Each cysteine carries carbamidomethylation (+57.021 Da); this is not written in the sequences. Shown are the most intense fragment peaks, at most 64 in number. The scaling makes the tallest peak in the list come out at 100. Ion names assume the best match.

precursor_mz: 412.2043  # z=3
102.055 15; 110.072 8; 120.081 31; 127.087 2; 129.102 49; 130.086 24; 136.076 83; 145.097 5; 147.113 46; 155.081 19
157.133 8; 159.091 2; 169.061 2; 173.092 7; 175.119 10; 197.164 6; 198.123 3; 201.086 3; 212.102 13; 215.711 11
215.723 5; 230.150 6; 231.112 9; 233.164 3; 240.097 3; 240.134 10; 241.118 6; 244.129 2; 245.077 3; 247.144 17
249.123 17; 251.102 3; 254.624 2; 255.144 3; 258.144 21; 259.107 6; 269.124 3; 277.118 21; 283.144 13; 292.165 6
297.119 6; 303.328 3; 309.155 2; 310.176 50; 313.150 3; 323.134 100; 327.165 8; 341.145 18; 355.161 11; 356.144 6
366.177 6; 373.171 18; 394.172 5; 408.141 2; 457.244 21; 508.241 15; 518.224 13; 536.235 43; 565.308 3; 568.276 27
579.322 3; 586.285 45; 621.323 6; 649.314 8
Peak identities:
ion	m/z
imm. E	102.055
imm. F	120.081
y1-H2O	129.102
y1-NH3	130.086
imm. Y	136.076
y1	147.113
a2	230.150
b2-H2O	240.134
b2-NH3	241.118
int(ED)	245.077
int(EF-CO)	249.123
b2	258.144
int(EF-H2O)	259.107
int(EF)	277.118
y2-H2O	292.165
y2	310.176
b3-H2O	355.161
b3-NH3	356.144
b3	373.171
int(EDY)	408.141
y3	457.244
a4	508.241
b4-H2O	518.224
b4	536.235
y4-H2O	568.276
y4	586.285
a5	621.323
b5	649.314
Match: KEDYLEFYK
Probability correct: 99%
Formula: C59H83N11O18
Monoisotopic mass: 1233.5918 Da
Bonds covered: 7 of 8
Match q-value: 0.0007
Observed mass: 1233.591 Da
Stretches of unproven order: K1-E2

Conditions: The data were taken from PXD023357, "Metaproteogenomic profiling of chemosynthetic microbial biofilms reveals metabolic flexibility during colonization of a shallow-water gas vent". The sample: organism: microbial mat metagenome (Epsilon- and Gammaproteobacteria); material: filamentous microbial biofilm; setting: shallow-water marine gas vent, about 3 m depth; extract: total protein, Laemmli buffer and urea, in-gel trypsin digest; method: label-free nanoLC-MS/MS, C18, Q Exactive HF, data-dependent acquisition. The proteins underwent trypsin digestion.